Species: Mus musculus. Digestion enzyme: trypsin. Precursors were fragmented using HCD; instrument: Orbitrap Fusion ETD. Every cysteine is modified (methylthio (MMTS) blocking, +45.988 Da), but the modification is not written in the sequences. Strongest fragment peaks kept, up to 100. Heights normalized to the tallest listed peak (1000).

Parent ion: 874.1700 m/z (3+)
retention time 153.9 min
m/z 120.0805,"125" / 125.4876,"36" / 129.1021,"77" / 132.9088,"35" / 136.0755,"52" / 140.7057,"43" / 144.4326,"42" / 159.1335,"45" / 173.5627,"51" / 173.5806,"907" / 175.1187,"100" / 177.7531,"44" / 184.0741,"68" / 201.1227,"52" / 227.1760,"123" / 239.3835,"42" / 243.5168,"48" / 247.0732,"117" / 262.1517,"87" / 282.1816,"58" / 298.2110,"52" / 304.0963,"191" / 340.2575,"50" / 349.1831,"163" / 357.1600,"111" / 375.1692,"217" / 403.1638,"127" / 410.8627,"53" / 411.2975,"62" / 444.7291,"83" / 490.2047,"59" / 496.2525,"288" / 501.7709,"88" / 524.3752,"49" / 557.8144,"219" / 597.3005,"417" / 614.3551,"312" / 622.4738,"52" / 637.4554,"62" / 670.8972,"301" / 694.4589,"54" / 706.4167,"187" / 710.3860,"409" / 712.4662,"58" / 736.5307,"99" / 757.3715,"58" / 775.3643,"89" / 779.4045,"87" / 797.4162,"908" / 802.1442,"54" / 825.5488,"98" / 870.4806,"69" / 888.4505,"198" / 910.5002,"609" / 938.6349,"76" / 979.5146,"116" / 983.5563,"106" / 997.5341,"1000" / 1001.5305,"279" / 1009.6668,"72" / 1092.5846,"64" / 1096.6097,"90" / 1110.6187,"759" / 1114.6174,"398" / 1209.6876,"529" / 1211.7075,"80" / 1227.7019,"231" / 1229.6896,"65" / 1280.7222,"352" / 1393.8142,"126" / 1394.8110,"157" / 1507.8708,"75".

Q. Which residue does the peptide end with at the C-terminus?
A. R, that is, arginine.

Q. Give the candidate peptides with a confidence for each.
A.
1. MDGVSTAILLLLLAVISLSLTFSSR: confident

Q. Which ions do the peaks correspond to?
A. {"imm F": 120.08, "y1+": 175.12, "int IS": 201.12, "int IL": 227.18, "b2+": 247.07, "y2+": 262.15, "int AIL": 298.21, "b3+": 304.10, "int ILL": 340.26, "y3+": 349.18, "a4+": 375.17, "b4+": 403.16, "int AILL": 411.30, "y4+": 496.25, "y5+": 597.30, "y6+": 710.39, "b8+": 775.36, "y7-H2O+": 779.40, "y7+": 797.42, "b9+": 888.45, "y8+": 910.50, "y9-H2O+": 979.51, "y9+": 997.53, "b10+": 1001.53, "b11-H2O+": 1096.61, "y10+": 1110.62, "b11+": 1114.62, "y11+": 1209.69, "b12+": 1227.70, "y12+": 1280.72, "y13+": 1393.81, "y13+ isotope": 1394.81}

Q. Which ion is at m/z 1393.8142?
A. Assignment for m/z 1393.8142: y13+, i.e. the last 13 residues (LAVISLSLTFSSR), charge 1+.